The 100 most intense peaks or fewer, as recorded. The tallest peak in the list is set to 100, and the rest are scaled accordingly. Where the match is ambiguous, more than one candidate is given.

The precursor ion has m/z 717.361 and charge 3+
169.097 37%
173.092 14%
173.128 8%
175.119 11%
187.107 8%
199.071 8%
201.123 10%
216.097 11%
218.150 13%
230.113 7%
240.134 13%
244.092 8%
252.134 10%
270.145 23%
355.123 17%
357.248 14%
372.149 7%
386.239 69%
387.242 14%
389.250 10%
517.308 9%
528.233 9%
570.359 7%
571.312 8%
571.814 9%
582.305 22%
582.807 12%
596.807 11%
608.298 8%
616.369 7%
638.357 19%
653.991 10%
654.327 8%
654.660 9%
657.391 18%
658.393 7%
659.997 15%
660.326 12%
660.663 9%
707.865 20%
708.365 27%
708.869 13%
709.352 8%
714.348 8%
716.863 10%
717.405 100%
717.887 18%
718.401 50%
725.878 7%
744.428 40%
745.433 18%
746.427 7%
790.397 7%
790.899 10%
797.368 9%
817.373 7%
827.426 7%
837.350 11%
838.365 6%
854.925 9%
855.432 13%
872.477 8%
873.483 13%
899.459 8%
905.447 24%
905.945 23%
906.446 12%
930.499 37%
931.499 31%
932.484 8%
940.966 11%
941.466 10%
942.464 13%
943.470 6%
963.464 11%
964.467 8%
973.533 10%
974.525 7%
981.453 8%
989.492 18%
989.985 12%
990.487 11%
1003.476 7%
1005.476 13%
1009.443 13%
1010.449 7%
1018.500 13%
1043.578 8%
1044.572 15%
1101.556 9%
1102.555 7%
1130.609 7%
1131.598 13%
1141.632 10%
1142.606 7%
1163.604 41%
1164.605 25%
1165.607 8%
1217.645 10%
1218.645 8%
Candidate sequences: {"ATPATEESTVPATQSSALPAAK, carrying a sodium ion in place of a proton (+21.982 Da) at an undetermined site": "probable, 90%"}
From protein: CaM kinase-like vesicle-associated protein (Camkv, Q3UHL1)
Organism: Mus musculus
Explained peaks: y(2) at 218.15, y(4) at 386.24, y(6) at 570.36, y(7) at 657.39, y(8) at 744.43, y(9) at 872.48, y(10) at 973.53, y(11) at 1044.57, y(12) at 1141.63, y(12)(2+) at 571.31, y(16)(2+) at 790.40, y(17)(2+) at 854.93, y(18)(2+) at 905.45, y(19)(2+) at 940.97, y(20)(2+) at 989.49, y(20)(3+) at 660.00, b(2) at 173.09, b(3) at 270.15, b(10) at 1009.44, y(2)-NH3 at 201.12, b(3)-H2O at 252.13, a(10) at 981.45, internal-PAA at 240.13, y(4) isotope at 387.24, y(12)(2+) isotope at 571.81, y(7) isotope at 658.39, y(20)(3+) isotope at 660.33, y(20)(3+) 2nd isotope at 660.66, y(8) isotope at 745.43, y(16)(2+) isotope at 790.90, y(17)(2+) isotope at 855.43, y(18)(2+) isotope at 905.95, y(18)(2+) 2nd isotope at 906.45, y(19)(2+) isotope at 941.47, y(20)(2+) isotope at 989.99, y(20)(2+) 2nd isotope at 990.49, b(10) isotope at 1010.45

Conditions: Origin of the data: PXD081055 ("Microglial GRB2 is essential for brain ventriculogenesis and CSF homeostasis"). The analysed material came from Mus musculus. The sample was digested using trypsin. MS instrument: Q Exactive Plus | fragmentation: HCD.